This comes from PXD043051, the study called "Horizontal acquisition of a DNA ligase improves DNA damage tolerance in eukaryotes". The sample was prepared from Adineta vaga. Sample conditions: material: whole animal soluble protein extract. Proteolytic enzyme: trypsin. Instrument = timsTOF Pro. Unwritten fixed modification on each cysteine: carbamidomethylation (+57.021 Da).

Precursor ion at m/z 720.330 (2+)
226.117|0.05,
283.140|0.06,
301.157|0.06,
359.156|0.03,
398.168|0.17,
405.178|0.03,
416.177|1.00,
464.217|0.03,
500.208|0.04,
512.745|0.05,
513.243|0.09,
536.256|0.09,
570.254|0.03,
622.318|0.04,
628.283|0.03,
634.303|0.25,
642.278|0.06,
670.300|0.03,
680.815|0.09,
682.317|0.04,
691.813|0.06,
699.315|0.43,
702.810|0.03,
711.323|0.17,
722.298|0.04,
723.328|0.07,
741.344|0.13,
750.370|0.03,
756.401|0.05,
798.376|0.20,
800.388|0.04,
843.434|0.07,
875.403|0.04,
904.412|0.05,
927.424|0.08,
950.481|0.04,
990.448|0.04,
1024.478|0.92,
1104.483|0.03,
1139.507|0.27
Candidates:
1. GDKDPEVYTMER (0.99)
Chemical formula: C60H94N16O23S
Calculated mass: 1438.6398 Da
Cleavages seen: 8 of 11
Measured neutral mass: 1438.645 Da
Interpreted peaks: b(3)-H2O+ 283.140, b(3)+ 301.157, internal DKD 359.156, b(4)-H2O+ 398.168, b(4)+ 416.177, y(7)++ 464.217, y(8)++ 512.745, y(4)+ 536.256, y(9)++ 570.254, y(10)++ 634.303, b(6)+ 642.278, y(11)++ 691.813, y(5)+ 699.315, parent-H2O++ 711.323, b(7)-H2O+ 723.328, b(7)+ 741.344, y(6)+ 798.376, b(8)+ 904.412, y(7)+ 927.424, y(8)+ 1024.478, y(9)+ 1139.507